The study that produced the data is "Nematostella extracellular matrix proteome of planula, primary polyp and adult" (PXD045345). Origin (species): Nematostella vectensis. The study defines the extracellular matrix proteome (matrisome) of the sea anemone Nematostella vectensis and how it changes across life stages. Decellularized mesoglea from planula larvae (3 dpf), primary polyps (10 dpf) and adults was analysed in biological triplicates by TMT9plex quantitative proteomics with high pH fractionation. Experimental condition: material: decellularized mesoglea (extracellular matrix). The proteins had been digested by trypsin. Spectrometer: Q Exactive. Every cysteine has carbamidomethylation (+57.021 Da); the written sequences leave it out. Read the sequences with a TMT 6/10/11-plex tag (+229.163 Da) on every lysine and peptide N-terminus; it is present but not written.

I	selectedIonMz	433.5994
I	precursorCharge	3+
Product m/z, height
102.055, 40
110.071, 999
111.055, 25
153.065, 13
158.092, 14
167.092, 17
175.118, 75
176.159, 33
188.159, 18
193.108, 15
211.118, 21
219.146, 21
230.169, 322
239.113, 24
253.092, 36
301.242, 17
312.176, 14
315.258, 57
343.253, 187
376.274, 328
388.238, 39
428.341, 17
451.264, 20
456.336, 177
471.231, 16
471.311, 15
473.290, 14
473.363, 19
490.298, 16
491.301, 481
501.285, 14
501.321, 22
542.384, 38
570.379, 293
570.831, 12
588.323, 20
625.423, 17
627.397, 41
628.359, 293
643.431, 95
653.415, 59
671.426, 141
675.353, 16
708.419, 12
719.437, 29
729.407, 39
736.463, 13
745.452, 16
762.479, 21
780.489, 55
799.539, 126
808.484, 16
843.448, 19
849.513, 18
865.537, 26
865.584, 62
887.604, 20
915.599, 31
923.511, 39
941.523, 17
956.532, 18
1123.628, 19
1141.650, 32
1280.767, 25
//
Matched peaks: 376.274 (y1), 491.301 (y2), 628.359 (y3), 729.407 (y4), 843.448 (y5), 956.532 (y6), 343.253 (b1), 456.336 (b2), 570.379 (b3), 671.426 (b4), 808.484 (b5), 923.511 (b6), 473.290 (y2-H2O), 653.415 (b4-H2O), 315.258 (a1), 428.341 (a2), 542.384 (a3), 643.431 (a4), 780.489 (a5), 211.118 (TH-CO internal), 239.113 (TH internal), 253.092 (HD internal), 110.071 (imm(H)), 230.169 (whole tag)
Interpretation: LLNTHDK (confident, 99%)
Theoretical neutral mass: 1297.7760 Da; Error: +0.3 ppm; Explained intensity: 78%; Backbone bonds with an ion: 6 of 6; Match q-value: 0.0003; Protein match: Uncharacterized protein (NEMVEDRAFT_v1g221185, A7T238); Species: Nematostella vectensis; Observed mass: 1297.776 Da